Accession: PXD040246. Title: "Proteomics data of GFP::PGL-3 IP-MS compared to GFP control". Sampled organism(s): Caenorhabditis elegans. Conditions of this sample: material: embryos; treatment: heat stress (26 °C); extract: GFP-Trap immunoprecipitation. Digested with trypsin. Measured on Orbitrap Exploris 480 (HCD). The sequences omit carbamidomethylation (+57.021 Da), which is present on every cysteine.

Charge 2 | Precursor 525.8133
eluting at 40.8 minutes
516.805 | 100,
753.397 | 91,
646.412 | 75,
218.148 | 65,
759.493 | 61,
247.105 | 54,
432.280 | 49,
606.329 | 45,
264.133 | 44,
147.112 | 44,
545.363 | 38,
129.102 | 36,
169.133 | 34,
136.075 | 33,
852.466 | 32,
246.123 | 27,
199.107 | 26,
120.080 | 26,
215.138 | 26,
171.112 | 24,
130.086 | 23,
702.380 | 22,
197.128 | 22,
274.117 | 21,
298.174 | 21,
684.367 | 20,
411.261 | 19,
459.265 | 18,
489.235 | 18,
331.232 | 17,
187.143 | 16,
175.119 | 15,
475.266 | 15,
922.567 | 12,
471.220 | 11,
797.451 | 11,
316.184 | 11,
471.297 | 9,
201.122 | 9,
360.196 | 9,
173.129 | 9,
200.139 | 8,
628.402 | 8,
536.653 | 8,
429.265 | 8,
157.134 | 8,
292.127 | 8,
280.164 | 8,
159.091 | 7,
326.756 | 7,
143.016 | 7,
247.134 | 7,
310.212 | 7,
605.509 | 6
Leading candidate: QYLTLTIAK
ID confidence: 99%
PTMs: none; Error: -0.0 ppm; Source protein: DiSHevelled related (dsh-2, Q18239); Organism: Caenorhabditis elegans; Order taken from the database: none
Fragment matches: precursor-18^2+ at 516.805 | y_6 at 646.412 | y_2 at 218.148 | y_7 at 759.493 | y_4 at 432.280 | a_2 at 264.133 | y_1 at 147.112 | y_5 at 545.363 | y_1-18 at 129.102 | imm(Y) at 136.075 | int LT at 215.138 | y_1-17 at 130.086 | b_6-18 at 702.380 | int LT-18 at 197.128 | b_2-18 at 274.117 | int TLT-18 at 298.174 | b_4-17 at 489.235 | y_3 at 331.232 | int LT-28 at 187.143 | y_8 at 922.567 | int TLT at 316.184 | y_2-17 at 201.122 | y_2-18 at 200.139 | y_6-18 at 628.402 | int LTLT at 429.265 | b_2 at 292.127